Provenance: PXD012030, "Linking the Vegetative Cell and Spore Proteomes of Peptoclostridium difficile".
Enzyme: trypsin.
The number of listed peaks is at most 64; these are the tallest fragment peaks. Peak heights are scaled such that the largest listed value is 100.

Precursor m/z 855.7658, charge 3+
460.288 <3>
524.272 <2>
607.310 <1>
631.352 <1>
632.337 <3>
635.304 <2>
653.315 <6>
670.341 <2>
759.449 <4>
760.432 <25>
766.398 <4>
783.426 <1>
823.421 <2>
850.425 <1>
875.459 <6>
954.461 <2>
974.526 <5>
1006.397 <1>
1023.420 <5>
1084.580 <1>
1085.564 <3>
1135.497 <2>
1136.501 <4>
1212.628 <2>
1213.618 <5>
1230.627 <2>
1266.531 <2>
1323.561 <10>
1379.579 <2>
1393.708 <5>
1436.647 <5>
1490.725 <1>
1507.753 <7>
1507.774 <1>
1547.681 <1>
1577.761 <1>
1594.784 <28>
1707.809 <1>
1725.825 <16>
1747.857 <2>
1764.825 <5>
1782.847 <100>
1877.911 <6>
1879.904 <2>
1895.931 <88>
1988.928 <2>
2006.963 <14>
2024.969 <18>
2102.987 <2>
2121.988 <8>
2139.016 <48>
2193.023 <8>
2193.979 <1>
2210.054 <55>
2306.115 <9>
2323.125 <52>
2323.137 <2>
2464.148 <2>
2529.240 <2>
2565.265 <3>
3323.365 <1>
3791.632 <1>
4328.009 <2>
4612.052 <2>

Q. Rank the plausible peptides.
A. LEIANELGMSNYQQVDKGN[Deamidated]LTAR (good)

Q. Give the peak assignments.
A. y4 = 460.288 | y6 +GN[Deamidated] = 632.337 | y7 +K = 760.432 | y8 +D = 875.459 | y9 +V = 974.526 | y12 +YQQ = 1393.708 | y13 +N = 1507.753 | y14 +S = 1594.784 | y15 +M = 1725.825 | y16 +G = 1782.847 | y17 +L = 1895.931 | y18 +E = 2024.969 | y19 +N = 2139.016 | y20 +A = 2210.054 | y21 +I = 2323.137 | b6 = 670.341 | b7 +L = 783.426 | y10-H2O = 1084.580 | y10-NH3 = 1085.564 | y11-H2O = 1212.628 | y11-NH3 = 1213.618 | y11-NH3++ = 607.310 | y13-NH3 = 1490.725 | y14-NH3 = 1577.761 | y15-H2O = 1707.809 | y16-H2O = 1764.825 | y17-H2O = 1877.911 | y18-H2O = 2006.963 | y19-NH3 = 2121.988 | y20-NH3 = 2193.023 | y21-NH3 = 2306.115 | b5-NH3 = 524.272 | b6-NH3 = 653.315 | b7-NH3 = 766.398 | b8-NH3 = 823.421 | b9-NH3 = 954.461 | p = 2565.265